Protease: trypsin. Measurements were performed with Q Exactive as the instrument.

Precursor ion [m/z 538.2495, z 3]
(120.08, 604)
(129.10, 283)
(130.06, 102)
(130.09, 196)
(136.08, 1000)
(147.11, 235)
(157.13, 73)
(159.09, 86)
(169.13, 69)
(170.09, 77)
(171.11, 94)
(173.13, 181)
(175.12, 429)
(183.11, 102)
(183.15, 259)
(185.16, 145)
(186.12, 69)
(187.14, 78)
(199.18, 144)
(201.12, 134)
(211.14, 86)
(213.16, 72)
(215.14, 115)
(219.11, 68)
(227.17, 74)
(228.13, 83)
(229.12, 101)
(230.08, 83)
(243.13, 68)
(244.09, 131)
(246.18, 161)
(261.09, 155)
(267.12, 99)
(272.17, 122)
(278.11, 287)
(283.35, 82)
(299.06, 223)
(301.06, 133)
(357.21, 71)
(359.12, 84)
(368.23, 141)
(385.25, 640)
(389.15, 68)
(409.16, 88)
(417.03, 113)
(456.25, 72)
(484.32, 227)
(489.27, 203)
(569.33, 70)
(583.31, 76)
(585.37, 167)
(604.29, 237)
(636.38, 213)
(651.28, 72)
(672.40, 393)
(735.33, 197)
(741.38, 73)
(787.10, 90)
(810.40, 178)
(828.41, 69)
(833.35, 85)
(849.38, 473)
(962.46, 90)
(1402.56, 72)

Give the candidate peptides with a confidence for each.
1. GGYMEIINMDNEVK (99%)

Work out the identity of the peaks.
- 129.10: y1-H2O
- 130.09: y1-NH3
- 136.08: imm(Y)
- 147.11: y1
- 246.18: y2
- 278.11: b3
- 357.21: y3-H2O
- 359.12: internal DNE
- 409.16: b4
- 489.27: y4
- 604.29: y5
- 651.28: b6
- 735.33: y6
- 849.38: y7
- 962.46: y8

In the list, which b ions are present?
b3, b4 and b6.